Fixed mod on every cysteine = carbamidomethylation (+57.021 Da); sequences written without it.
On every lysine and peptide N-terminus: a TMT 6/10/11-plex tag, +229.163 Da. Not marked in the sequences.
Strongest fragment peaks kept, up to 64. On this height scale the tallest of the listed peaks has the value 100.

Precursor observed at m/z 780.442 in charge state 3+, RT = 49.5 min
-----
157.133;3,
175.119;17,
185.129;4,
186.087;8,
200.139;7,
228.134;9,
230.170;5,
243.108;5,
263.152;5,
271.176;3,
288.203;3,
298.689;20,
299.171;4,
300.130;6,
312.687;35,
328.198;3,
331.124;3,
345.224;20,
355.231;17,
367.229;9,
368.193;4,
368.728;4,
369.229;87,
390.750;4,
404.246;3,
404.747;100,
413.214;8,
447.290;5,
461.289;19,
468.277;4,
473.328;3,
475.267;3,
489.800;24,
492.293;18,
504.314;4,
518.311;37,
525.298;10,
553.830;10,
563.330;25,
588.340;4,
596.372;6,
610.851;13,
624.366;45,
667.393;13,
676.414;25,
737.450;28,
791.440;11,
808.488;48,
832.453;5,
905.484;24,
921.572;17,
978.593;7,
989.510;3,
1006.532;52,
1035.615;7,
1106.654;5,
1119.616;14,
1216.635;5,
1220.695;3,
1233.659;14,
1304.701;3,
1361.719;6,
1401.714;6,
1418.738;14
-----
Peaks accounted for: internal LA-28 (157.133); y1 (175.119); internal LA (185.129); internal AN (186.087); internal NL-28 (200.139); internal NL (228.134); tag ion (230.170); internal GAN (243.108); b3^2 (263.152); y2-17 (271.176); y2 (288.203); internal ANL (299.171); internal GGAN (300.130); b4^2 (312.687); y3-17 (328.198); internal TND (331.124); y3 (345.224); internal LALG (355.231); b1 (367.229); b5^2 (369.229); b6^2 (404.747); b7^2 (461.289); b2 (468.277); y4-17 (475.267); b8^2 (489.800); y4 (492.293); b9^2 (518.311); b3 (525.298); b10^2 (553.830); y5 (563.330); a4 (596.372); b11^2 (610.851); b4 (624.366); b12^2 (667.393); y6 (676.414); b5 (737.450); y7 (791.440); b6 (808.488); b15^2 (832.453); y8 (905.484); b7 (921.572); b8 (978.593); y9-17 (989.510); y9 (1006.532); b9 (1035.615); b10 (1106.654); y10 (1119.616); y11-17 (1216.635); b11 (1220.695); y11 (1233.659); y12 (1304.701); y13 (1361.719); y14-17 (1401.714); y14 (1418.738)
Sequence: HTGVLALGGANLTNDIAFGLR (99%)
PTMs: only the fixed ones | Elemental formula: C101[13C]4H172N29[15N]O30 | Monoisotopic mass: 2338.2960 Da | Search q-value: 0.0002 | Protein match: Cell division protein FtsA (ftsA, A0A6P1ZMZ6) | Protein positions: 224-244 | Neutral mass: 2338.304 Da

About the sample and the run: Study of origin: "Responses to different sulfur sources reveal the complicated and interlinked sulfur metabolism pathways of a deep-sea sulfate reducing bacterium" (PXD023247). Species sampled: Oceanidesulfovibrio marinus. Sample conditions: run type: fraction series; strain: CS1; material: cells. Enzyme used for proteolysis: trypsin. Spectra were acquired by HCD fragmentation; the instrument was Q Exactive Plus.